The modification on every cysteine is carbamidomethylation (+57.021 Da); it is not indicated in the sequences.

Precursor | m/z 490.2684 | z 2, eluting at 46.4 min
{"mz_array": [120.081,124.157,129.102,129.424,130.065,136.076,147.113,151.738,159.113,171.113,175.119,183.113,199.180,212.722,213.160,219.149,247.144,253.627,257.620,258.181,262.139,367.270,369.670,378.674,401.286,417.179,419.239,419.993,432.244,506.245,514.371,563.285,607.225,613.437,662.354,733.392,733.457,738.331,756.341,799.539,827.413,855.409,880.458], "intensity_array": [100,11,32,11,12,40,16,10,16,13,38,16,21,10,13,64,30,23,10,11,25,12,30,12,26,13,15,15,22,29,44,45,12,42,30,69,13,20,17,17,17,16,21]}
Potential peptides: {"VFAVMGLDK": "99%"}
PTMs: none
Chemical formula: C45H74N10O12S
Calculated monoisotopic mass: 978.5208 Da
Error: +1.4 ppm
Share of listed intensity explained: 44%
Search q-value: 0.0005
Source protein: Aspartate--tRNA(Asp/Asn) ligase (aspS, P9WFW3)
Species: Mycobacterium tuberculosis
Measured neutral mass: 978.522 Da
Peak annotations: imm(F) = 120.08, y1-H2O = 129.10, y1 = 147.11, a2 = 219.15, b2 = 247.14, y2 = 262.14, MGLD internal = 417.18, y4 = 432.24, y5 = 563.29, y6 = 662.35, y7 = 733.39, y8 = 880.46
Probable second peptide in the scan: RHPDYSVVLLLR, charge 3, m/z 489.95; its peaks: y1 = 175.12, y3 = 401.29, b4 = 506.25, y4 = 514.37, y5 = 613.44, b6 = 756.34, y7 = 799.54, b7 = 855.41

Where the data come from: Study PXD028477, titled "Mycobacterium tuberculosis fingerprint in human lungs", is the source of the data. Organisms in this study: Homo sapiens and Mycobacterium tuberculosis H37Rv. Sample details: material: exhaled breath condensate; extract: total protein, trypsin digest. Peptides were produced with trypsin as the protease. Acquisition was done on Q Exactive HF-X.